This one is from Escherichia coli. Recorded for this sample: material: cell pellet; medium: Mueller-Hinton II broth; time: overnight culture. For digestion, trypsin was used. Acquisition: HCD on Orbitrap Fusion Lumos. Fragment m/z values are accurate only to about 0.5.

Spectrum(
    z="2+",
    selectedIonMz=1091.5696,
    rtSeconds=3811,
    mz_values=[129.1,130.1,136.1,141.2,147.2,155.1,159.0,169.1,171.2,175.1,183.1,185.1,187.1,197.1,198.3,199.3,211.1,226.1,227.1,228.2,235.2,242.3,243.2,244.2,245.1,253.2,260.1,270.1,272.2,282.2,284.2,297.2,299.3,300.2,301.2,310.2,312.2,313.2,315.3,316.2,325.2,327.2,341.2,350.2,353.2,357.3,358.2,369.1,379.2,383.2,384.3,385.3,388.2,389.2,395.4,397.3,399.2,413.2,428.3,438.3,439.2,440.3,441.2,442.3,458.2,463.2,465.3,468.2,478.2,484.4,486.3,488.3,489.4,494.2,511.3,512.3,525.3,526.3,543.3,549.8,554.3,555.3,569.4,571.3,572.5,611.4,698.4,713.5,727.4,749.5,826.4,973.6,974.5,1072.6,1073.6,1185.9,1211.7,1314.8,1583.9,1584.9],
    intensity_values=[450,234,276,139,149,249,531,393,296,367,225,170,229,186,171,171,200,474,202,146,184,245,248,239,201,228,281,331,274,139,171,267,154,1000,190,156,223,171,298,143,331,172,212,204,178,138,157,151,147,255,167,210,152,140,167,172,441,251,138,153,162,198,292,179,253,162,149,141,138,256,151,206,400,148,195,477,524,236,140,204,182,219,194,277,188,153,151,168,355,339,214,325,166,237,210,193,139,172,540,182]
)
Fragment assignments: 300.2 b(3), 1583.9 y(15), 159.0 immonium W, 175.1 y(1), 727.4 y(7), 973.6 y(9), 171.2 b(2), 571.3 y(5), 272.2 a(3), 383.2 y(3), 413.2 b(4), 1072.6 y(10), 312.2 y(2), 826.4 y(8), 385.3 a(4), 554.3 y(5)-NH3, 1584.9 y(15) isotope, 1314.8 y(12), 974.5 y(9) isotope, 282.2 b(3)-H2O
Top candidate: IGELWPGDEIVFVGVTSAHR
ID confidence: 0.99
Mods: none; Theoretical neutral mass: 2181.1219 Da; Error: +1.3 ppm; Matched intensity: 26%; Backbone bonds with an ion: 13 of 19; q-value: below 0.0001; Measured neutral mass: 2181.125 Da; Residues whose order the peaks leave open: I1-G2, P6-D8, E9-I10, G14-V15, T16-S17